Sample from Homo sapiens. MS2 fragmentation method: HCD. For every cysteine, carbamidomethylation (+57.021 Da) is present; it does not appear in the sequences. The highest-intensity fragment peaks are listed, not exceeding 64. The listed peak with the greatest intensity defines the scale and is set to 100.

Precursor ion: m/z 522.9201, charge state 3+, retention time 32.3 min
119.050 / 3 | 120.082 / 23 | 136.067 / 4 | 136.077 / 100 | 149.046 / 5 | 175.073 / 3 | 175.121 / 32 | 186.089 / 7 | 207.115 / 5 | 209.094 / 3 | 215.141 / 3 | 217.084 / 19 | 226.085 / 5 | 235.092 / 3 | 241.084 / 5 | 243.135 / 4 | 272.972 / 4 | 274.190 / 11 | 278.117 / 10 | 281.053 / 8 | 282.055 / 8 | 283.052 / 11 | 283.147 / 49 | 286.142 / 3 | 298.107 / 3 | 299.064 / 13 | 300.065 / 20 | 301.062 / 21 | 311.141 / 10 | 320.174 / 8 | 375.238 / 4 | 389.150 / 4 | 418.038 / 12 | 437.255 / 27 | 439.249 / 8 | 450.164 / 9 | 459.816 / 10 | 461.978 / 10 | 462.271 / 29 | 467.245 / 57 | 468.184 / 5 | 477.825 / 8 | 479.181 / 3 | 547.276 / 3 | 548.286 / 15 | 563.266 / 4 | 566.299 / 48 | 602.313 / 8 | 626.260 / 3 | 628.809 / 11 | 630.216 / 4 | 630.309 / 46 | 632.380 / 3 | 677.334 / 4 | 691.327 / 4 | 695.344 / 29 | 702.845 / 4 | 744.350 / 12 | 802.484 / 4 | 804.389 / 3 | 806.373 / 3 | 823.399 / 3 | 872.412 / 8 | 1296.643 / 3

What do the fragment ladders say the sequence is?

The precursor appears at m/z 522.9201 with charge 3+; its neutral mass is 1565.738 Da.

y series (read from the C-terminus; start 19.018, water plus a proton):
y1 175.121: +156.103 = R
y2 274.190: +99.069 = V
y3 437.255: +163.065 = Y
y4 566.299: +129.044 = E
y5 695.344: +129.045 = E
y6 823.399: +128.055 = Q
What is left from the last y ion to MH+: 743.35 = a gap that this step does not resolve

The b-ion series, read from the N-terminus, with a start of 1.007 (one proton):
b2 320.174: +319.167 = tentatively R + Y, order unknown
b3 467.245: +147.071 = F
b4 630.309: +163.064 = Y
b5 744.350: +114.041 = N
b6 872.412: +128.062 = Q

Reading, N- to C-terminus: [319.167 Da]FYNQEEYVR (unresolved stretches are given as masses).

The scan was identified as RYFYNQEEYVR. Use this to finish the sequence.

Gap 319.167 -> RY (319.164)
The peptide's calculated mass is 1565.726 Da.

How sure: 99%
Peaks accounted for: 136.077 = imm(Y) | 467.245 = b3 | 283.147 = internal YF-CO | 566.299 = y4 | 630.309 = b4 | 175.121 = y1 | 695.344 = y5 | 437.255 = y3 | 120.082 = imm(F) | 548.286 = y4-H2O | 744.350 = b5 | 274.190 = y2 | 311.141 = internal YF | 278.117 = internal YN | 320.174 = b2 | 602.313 = a4 | 872.412 = b6 | 439.249 = a3 | 677.334 = y5-H2O | 806.373 = y6-NH3 | 823.399 = y6